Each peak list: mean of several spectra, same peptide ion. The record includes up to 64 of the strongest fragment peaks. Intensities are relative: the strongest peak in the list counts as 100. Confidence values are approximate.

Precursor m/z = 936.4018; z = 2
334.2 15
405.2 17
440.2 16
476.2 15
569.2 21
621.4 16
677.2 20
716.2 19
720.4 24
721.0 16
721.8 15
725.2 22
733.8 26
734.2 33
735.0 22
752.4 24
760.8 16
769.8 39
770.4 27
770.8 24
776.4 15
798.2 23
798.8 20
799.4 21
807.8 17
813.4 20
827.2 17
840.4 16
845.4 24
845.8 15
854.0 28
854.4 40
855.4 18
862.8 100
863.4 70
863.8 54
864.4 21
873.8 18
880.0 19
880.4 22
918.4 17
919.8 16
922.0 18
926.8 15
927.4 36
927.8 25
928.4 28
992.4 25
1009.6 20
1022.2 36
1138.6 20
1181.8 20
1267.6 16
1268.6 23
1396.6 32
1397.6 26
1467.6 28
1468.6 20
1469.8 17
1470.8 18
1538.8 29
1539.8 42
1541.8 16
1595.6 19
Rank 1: HAALVEMQEEEEAAGEE (secure)
Modified residues: none | Chemical formula: C76H118N20O33S | Monoisotopic mass: 1870.7891 Da
Assigned peaks:
mz,ion
334.2,y3
405.2,y4
476.2,y5
621.4,b6
716.2,y7-H2O
734.2,y7
752.4,b7
769.8,b14++
845.4,y8-H2O
862.8,b16++
863.4,y8
880.4,b8
927.4,p-H2O++
992.4,y9
1009.6,b9
1138.6,b10
1267.6,b11
1396.6,b12
1397.6,b12 M+1
1467.6,b13
1468.6,b13 M+1
1538.8,b14
1595.6,b15

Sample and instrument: Organism(s): Danio rerio. Acquired with CID fragmentation. The fragment scans are low resolution (about ±0.5 m/z).